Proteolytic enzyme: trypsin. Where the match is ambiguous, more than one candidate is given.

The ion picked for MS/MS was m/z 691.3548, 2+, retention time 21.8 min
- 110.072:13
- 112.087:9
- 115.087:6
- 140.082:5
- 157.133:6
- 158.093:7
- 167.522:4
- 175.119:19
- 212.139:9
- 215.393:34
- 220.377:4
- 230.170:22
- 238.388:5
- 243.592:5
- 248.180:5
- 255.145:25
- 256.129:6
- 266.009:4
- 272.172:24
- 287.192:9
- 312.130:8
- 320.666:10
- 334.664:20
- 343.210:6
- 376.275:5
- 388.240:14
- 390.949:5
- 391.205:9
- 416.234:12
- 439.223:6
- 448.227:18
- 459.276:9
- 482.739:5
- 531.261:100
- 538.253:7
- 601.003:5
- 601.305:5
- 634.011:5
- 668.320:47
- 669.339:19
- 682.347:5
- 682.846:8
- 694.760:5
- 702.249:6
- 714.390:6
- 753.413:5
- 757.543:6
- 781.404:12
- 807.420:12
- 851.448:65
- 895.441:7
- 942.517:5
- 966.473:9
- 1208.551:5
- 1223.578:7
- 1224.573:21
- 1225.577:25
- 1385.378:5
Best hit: (tmt)-GEDHINNTPR
Match confidence: almost certain, 99%
Next best: -
Chemical formula: C54[13C]4H93N18[15N]O20 | Calculated monoisotopic mass: 1380.6949 Da | Precursor mass error: +0.1 ppm | Intensity explained: 61% | Bonds covered: 8 of 9 | Measured neutral mass: 1380.695 Da
Annotation:
531.261,b(3)
851.448,y(7)
668.320,b(4)
255.145,y(2)-NH3
272.172,y(2)
230.170,cleaved tag
175.119,y(1)
448.227,b(6)++
388.240,a(2)
110.072,Imm-H
416.234,b(2)
781.404,b(5)
966.473,y(8)
391.205,b(5)++
112.087,Imm-R-NH3
287.192,b(1)
682.846,precursor-NH3++
158.093,y(1)-NH3
895.441,b(6)
714.390,y(6)
439.223,b(6)-H2O++
682.347,precursor-H2O++
753.413,a(5)
601.305,y(5)